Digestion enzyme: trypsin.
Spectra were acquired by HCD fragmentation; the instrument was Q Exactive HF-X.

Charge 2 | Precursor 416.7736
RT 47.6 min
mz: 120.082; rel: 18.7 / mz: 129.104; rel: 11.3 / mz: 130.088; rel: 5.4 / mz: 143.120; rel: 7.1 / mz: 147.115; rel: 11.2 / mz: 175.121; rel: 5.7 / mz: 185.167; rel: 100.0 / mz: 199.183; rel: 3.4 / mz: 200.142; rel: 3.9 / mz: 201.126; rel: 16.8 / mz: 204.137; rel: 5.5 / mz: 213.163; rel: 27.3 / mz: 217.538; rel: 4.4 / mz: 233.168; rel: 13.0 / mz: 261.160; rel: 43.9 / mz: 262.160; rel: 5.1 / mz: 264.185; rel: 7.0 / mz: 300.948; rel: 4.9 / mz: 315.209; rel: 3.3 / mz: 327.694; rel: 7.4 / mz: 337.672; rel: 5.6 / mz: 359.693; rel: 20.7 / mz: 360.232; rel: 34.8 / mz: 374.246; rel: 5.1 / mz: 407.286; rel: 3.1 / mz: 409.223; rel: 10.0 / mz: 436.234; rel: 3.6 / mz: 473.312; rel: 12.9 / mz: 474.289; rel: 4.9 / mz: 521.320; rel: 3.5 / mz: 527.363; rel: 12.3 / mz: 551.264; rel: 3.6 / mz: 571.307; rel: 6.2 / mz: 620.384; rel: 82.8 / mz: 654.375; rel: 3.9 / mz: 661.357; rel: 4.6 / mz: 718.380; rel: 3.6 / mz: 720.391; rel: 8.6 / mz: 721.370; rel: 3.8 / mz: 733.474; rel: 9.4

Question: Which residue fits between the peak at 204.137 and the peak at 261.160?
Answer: Peak-to-peak difference 57.023; matches glycine (G), residue mass 57.021.

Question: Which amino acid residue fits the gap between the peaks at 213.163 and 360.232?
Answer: A residue mass of 147.068, that of phenylalanine (F), matches the observed gap of 147.069.

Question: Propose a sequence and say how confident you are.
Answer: VIFIVGGK
Estimated confidence: high
Runners-up: none

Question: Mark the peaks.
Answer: 120.082 -> imm F | 129.104 -> y1-H2O | 130.088 -> y1-NH3 | 147.115 -> y1 | 185.167 -> a2 | 204.137 -> y2 | 213.163 -> b2 | 261.160 -> y3 | 360.232 -> b3 | 374.246 -> int IFI | 473.312 -> b4 | 620.384 -> y6 | 733.474 -> y7

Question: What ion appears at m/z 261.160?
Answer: mz=261.160; ion=y3; description=the last 3 residues (GGK), charge 1+